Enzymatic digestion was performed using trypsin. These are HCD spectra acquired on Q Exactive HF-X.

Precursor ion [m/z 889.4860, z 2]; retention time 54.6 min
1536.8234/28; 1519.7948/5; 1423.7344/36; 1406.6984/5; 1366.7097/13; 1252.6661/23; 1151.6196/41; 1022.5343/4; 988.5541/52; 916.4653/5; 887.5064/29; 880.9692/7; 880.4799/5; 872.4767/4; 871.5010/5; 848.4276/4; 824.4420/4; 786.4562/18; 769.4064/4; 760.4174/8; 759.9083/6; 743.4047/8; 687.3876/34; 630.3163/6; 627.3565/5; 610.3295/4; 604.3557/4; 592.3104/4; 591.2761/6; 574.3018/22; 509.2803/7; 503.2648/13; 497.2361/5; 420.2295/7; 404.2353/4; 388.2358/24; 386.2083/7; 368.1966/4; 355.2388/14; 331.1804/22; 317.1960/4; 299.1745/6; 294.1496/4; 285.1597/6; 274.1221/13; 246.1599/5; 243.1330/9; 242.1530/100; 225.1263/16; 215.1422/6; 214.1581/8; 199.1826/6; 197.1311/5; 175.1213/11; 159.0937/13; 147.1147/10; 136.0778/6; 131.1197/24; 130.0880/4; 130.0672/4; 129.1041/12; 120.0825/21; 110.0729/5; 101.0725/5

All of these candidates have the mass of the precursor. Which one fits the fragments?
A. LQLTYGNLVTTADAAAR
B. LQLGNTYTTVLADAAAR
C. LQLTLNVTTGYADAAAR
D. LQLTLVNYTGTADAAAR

B. Totals of matched b and y ions: 11 for A, 18 for B, 10 for C and 10 for D.

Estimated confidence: 99%
Ions assigned:
242.1530 b2
988.5541 y10
1151.6196 y11
1423.7344 y14
687.3876 y7
887.5064 y9
1536.8234 y15
388.2358 y4
1252.6661 y12
574.3018 y6
786.4562 y8
225.1263 b2-17
355.2388 b3
503.2648 y5
1366.7097 y13
175.1213 y1
214.1581 a2
386.2083 int. LGNT
880.9692 prec-17^2+
509.2803 b5-17
285.1597 int. LGN
136.0778 Imm-Y
299.1745 int. QLG
759.9083 y15-18^2+
880.4799 prec-18^2+
101.0725 Imm-Q
1406.6984 y14-17
1519.7948 y15-17
246.1599 y2
627.3565 b6
610.3295 b6-17
317.1960 y3